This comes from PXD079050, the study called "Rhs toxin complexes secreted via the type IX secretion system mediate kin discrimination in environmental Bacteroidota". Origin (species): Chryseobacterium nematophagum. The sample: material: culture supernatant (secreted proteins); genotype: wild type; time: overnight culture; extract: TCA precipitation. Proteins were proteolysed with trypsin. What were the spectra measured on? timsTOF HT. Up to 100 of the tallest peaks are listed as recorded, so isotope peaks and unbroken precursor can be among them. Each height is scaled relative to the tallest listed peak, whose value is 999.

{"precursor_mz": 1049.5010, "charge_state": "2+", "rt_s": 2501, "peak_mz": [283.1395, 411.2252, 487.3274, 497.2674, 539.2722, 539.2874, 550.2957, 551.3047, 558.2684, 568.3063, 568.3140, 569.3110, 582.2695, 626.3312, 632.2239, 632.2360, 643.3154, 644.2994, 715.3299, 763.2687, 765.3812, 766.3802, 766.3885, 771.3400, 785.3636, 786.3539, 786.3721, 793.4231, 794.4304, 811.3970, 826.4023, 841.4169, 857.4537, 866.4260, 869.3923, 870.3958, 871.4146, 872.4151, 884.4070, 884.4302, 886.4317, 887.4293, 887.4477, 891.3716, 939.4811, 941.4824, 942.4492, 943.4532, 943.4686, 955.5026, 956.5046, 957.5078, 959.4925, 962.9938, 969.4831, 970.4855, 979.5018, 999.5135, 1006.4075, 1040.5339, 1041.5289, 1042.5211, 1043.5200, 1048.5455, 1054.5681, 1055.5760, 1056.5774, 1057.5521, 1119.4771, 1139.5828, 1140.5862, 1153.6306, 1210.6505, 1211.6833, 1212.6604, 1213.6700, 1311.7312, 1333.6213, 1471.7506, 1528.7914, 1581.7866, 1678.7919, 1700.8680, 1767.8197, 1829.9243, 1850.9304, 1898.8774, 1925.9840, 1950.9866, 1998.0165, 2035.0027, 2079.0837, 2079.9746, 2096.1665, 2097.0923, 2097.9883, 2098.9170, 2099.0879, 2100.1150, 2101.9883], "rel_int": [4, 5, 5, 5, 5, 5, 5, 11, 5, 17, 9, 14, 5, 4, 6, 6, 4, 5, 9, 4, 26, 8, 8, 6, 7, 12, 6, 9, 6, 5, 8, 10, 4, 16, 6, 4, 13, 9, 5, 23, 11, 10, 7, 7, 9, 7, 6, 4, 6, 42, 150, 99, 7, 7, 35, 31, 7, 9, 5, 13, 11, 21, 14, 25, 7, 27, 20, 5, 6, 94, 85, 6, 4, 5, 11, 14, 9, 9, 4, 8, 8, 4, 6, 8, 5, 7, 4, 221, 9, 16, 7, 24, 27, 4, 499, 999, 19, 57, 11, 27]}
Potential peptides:
- AQMDADMKN(+0.98)ILTPEQYTK | 0.30
- AQ(+0.98)MDADMKNILTPEQYTK | 0.05
- something else | 0.65
Fragment ions, taking the likeliest candidate:
- y3, 411.23
- y4, 539.29
- y6, 765.38
- y7, 866.43
- y8, 979.50
- y13, 1581.79
- y15, 1767.82
- y15++, 884.43
- y16, 1898.88
- b6, 632.24
- b7, 763.27
- b8, 891.37
- b9, 1006.41
- b10, 1119.48
- b12, 1333.62
- b14-H2O++, 771.34
- precursor, 2097.99
- y6 M+1, 766.38
- y6 M+1, 766.39